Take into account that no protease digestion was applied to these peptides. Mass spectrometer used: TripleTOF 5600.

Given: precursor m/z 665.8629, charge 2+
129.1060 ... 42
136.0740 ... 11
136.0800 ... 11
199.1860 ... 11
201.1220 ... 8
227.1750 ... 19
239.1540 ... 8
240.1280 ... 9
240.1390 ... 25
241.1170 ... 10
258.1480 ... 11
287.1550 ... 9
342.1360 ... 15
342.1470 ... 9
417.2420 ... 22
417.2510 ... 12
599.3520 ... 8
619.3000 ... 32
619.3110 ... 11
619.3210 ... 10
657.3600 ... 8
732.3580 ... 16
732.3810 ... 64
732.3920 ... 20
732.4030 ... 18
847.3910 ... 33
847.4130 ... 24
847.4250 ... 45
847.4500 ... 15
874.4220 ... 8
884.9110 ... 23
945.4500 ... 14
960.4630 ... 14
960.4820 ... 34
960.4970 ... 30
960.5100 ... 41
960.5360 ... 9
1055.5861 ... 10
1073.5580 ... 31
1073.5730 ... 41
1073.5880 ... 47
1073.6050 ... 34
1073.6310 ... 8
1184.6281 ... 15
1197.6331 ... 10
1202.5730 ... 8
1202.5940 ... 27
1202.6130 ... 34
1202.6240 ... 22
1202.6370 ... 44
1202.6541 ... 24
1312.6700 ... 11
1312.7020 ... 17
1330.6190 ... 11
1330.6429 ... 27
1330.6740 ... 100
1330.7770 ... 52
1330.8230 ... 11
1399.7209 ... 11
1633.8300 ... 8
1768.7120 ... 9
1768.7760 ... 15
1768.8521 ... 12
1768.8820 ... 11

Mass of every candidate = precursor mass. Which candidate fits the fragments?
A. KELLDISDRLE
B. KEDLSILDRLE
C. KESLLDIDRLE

Candidate A.

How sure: near certain, 99%
Peak labels: b2-18 at 240.1390 | b2-17 at 241.1170 | b2 at 258.1480 | y3 at 417.2420 | y5 at 619.3000 | precursor-17^2 at 657.3600 | y6 at 732.3920 | y7 at 847.4130 | y8 at 960.4970 | y9-18 at 1055.5861 | y9 at 1073.5880 | y10-18 at 1184.6281 | y10 at 1202.6240